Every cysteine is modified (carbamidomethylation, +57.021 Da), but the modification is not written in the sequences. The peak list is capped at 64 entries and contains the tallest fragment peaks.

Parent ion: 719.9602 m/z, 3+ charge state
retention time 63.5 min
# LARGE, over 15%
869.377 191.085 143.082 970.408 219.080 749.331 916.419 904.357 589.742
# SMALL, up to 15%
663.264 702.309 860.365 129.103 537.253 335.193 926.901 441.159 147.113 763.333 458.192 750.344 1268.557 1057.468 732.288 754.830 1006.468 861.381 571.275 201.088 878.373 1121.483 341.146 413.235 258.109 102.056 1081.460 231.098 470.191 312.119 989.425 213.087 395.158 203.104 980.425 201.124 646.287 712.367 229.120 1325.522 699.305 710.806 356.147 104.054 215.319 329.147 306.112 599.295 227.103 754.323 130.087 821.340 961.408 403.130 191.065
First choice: SMSDPDQEFDKEPDSDSTK (99%)
Modified residues: none
Theoretical neutral mass: 2156.8692 Da
Mass error: -4.8 ppm
Matched intensity: 60%
Backbone bonds with an ion: 13 of 18
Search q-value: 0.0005
Source protein: Serine/threonine-protein kinase MRCK beta (CDC42BPB, A0A8V0YK18)
Species: Gallus gallus
Observed mass: 2156.859 Da
Order taken from the database: S1-M2, P5-D6, P13-D14, S15-D16, S17-T18
Explained peaks:
mz,ion
147.113,y1
335.193,y3
537.253,y5
749.331,y7
878.373,y8
1006.468,y9
1121.483,y10
1268.557,y11
699.305,y12^2+
763.333,y13^2+
869.377,y15^2+
926.901,y16^2+
970.408,y17^2+
219.080,b2
306.112,b3
129.103,y1-H2O
130.087,y1-NH3
860.365,y8-H2O
754.323,y13-H2O^2+
754.830,y13-NH3^2+
961.408,y17-H2O^2+
403.130,b4-H2O
191.085,a2
213.087,int. DP
227.103,int. EP
258.109,int. QE
341.146,int. PDQ
470.191,int. PDQE
732.288,int. PDQEFD
102.056,E immonium
104.054,M immonium

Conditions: Recorded for this sample: organism: Gallus gallus; fraction: high-pH fraction 7. The proteins had been digested by trypsin. The spectra come from Q Exactive, and fragmentation was by HCD.